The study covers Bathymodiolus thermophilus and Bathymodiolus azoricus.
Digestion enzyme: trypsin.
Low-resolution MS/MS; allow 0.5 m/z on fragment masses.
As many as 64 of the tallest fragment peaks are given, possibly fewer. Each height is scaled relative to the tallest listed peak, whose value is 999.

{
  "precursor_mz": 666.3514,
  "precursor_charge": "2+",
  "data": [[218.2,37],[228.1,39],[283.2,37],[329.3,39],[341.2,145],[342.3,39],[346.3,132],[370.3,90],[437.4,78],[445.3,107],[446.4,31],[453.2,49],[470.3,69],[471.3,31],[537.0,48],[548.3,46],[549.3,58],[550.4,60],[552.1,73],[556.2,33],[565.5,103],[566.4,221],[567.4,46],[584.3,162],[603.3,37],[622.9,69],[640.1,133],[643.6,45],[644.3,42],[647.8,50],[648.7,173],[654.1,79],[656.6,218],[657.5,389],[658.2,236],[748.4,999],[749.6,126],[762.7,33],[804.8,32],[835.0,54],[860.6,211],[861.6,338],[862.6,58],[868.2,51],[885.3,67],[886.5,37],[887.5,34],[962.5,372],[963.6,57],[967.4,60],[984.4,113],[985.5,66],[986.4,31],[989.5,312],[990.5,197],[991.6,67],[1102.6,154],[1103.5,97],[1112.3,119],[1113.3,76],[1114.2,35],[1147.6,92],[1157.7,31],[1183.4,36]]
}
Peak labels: 437.4 y3 +FDR, 550.4 y4 +L, 748.4 y6 +PT, 861.6 y7 +L, 962.5 y8 +T, 1147.6 y10 +GQ, 622.9 y11++ +P, 370.3 b4, 471.3 b5 +T, 584.3 b6 +L, 1157.7 b11, 565.5 y10-H2O++, 453.2 b5-H2O, 657.5 parent-H2O++, 658.2 parent-NH3++, 749.6 y6 13C, 862.6 y7 13C, 963.6 y8 13C
Peptide call: SPGQTLPTLFDR (99%)
Mods: none | Explained intensity: 46% | Bonds covered: 8 of 11 | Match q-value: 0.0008